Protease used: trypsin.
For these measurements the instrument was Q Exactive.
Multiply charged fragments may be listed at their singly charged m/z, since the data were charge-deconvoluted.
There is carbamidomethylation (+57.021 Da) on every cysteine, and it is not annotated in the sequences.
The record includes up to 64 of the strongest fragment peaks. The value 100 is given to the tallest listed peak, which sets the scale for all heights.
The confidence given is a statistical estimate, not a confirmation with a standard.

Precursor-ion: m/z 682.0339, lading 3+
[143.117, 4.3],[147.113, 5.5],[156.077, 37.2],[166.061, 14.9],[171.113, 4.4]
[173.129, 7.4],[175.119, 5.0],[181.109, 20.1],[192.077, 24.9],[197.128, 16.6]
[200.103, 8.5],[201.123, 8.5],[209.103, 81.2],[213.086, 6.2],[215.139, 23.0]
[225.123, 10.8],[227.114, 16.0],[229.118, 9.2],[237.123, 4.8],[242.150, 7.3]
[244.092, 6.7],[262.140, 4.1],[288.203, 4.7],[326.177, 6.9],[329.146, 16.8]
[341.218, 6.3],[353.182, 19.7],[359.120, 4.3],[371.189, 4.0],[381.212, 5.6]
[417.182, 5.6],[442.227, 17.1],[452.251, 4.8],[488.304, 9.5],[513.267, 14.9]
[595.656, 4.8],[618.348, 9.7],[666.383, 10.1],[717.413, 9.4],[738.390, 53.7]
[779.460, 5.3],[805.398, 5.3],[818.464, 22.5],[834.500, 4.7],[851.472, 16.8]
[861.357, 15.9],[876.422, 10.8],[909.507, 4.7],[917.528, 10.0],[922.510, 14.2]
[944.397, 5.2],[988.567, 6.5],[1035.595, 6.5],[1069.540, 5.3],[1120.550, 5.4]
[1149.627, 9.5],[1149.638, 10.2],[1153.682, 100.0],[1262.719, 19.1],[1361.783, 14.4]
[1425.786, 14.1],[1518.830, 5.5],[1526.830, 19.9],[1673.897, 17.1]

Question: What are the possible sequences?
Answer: ELQFTYLDTVGRPVVVAH (99%)

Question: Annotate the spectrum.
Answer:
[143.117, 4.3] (?),[147.113, 5.5] (?),[156.077, 37.2] (y1+),[166.061, 14.9] (?),[171.113, 4.4] (?)
[173.129, 7.4] (?),[175.119, 5.0] (?),[181.109, 20.1] (?),[192.077, 24.9] (?),[197.128, 16.6] (?)
[200.103, 8.5] (?),[201.123, 8.5] (?),[209.103, 81.2] (y2-H2O+),[213.086, 6.2] (?),[215.139, 23.0] (a2+)
[225.123, 10.8] (b2-H2O+),[227.114, 16.0] (y2+),[229.118, 9.2] (?),[237.123, 4.8] (?),[242.150, 7.3] (?)
[244.092, 6.7] (?),[262.140, 4.1] (?),[288.203, 4.7] (?),[326.177, 6.9] (?),[329.146, 16.8] (?)
[341.218, 6.3] (?),[353.182, 19.7] (b3-H2O+),[359.120, 4.3] (?),[371.189, 4.0] (b3+),[381.212, 5.6] (?)
[417.182, 5.6] (?),[442.227, 17.1] (?),[452.251, 4.8] (?),[488.304, 9.5] (?),[513.267, 14.9] (?)
[595.656, 4.8] (?),[618.348, 9.7] (?),[666.383, 10.1] (?),[717.413, 9.4] (?),[738.390, 53.7] (?)
[779.460, 5.3] (?),[805.398, 5.3] (?),[818.464, 22.5] (?),[834.500, 4.7] (y8+),[851.472, 16.8] (?)
[861.357, 15.9] (?),[876.422, 10.8] (?),[909.507, 4.7] (?),[917.528, 10.0] (?),[922.510, 14.2] (?)
[944.397, 5.2] (?),[988.567, 6.5] (?),[1035.595, 6.5] (?),[1069.540, 5.3] (?),[1120.550, 5.4] (?)
[1149.627, 9.5] (?),[1149.638, 10.2] (y11+),[1153.682, 100.0] (?),[1262.719, 19.1] (y12+),[1361.783, 14.4] (?)
[1425.786, 14.1] (y13+),[1518.830, 5.5] (?),[1526.830, 19.9] (y14+),[1673.897, 17.1] (y15+)

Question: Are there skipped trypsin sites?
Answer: No.

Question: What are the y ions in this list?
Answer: y1, y2, y8, y11, y12, y13, y14 and y15.